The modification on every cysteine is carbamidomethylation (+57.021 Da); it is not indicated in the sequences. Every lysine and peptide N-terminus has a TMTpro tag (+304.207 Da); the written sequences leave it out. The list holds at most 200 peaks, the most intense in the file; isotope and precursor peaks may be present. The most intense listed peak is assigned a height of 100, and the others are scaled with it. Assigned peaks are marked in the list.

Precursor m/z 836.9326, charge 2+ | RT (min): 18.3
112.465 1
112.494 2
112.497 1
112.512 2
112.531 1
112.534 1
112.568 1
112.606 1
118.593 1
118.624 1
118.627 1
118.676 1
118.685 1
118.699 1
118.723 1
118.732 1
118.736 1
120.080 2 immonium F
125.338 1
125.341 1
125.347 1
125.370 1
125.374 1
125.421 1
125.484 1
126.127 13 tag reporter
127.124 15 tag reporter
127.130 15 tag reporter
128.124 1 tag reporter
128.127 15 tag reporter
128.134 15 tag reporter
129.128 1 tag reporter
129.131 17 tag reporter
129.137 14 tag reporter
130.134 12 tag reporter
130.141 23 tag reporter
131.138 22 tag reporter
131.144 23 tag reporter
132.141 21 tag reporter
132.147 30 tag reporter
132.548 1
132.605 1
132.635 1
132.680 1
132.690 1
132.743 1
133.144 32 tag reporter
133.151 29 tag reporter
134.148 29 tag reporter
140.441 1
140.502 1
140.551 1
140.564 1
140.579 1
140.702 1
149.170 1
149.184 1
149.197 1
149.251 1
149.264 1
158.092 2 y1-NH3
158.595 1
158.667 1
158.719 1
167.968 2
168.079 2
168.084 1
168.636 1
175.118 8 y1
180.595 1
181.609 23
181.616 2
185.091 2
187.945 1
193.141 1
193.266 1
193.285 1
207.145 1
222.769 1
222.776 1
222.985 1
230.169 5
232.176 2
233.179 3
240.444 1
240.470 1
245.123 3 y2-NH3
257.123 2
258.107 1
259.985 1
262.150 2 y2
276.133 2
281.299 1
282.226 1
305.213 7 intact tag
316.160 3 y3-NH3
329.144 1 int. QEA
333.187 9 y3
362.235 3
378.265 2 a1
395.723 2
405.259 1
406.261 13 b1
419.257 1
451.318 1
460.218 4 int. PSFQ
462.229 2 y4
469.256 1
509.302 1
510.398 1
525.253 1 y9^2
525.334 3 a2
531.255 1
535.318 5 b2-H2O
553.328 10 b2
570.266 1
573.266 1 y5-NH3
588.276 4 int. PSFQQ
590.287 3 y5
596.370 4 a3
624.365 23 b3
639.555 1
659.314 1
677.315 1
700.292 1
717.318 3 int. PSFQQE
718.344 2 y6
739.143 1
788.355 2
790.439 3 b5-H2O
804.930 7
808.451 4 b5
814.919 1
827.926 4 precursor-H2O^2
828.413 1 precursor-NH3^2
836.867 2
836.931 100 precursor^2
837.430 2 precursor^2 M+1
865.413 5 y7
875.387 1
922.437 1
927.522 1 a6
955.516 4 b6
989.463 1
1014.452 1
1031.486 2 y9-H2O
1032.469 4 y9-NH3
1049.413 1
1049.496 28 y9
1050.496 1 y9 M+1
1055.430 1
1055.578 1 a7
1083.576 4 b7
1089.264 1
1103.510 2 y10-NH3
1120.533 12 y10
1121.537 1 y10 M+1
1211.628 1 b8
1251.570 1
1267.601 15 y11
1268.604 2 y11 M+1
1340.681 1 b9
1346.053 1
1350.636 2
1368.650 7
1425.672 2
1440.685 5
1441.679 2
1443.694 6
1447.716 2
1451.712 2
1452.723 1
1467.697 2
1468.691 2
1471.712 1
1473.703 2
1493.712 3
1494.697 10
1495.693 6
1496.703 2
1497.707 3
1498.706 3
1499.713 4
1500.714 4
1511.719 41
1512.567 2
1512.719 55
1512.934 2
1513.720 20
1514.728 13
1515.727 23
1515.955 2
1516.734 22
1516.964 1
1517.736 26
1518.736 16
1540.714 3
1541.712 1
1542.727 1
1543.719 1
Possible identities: {"TFAPSFQQEASR": "near certain"}
Monoisotopic mass: 1671.8541 Da
Intensity explained: 59%
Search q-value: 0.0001
Source protein: CUB domain-containing protein 1 (CDCP1, Q9H5V8)
Neutral mass: 1671.851 Da

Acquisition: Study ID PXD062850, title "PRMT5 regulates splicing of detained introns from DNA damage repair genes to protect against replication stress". The sample analysed here came from Homo sapiens. Experimental condition: material: Merkel cell carcinoma cells. Digestion of the proteins employed trypsin. Measured on Orbitrap Eclipse (HCD).